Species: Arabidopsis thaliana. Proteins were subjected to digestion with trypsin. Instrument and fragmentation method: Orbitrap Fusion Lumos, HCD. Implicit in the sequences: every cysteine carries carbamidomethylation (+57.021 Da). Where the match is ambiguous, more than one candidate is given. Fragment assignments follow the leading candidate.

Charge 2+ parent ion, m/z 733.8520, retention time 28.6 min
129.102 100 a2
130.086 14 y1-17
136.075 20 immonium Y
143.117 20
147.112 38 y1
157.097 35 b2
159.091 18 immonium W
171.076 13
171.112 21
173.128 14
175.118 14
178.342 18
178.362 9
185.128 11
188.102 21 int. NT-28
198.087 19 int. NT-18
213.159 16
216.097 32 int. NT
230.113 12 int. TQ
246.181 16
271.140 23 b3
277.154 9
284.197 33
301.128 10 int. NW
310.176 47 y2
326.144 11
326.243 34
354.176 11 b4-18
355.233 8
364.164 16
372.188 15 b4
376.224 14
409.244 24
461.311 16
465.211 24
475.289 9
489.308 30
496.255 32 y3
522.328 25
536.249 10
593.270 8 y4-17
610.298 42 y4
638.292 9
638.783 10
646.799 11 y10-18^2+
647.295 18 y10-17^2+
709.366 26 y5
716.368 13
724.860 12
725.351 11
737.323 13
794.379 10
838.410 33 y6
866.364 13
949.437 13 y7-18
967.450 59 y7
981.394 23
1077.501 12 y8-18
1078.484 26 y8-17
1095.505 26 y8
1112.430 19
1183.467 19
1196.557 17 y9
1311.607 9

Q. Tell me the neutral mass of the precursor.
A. The calculation (m/z − 1.00728) × 2 returns 1465.689 Da.

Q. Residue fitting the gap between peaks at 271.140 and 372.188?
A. Gap: 101.048 | Match: threonine (T) | Residue mass: 101.048

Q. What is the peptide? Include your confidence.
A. GVNTQEEVNWYK
Confidence: secure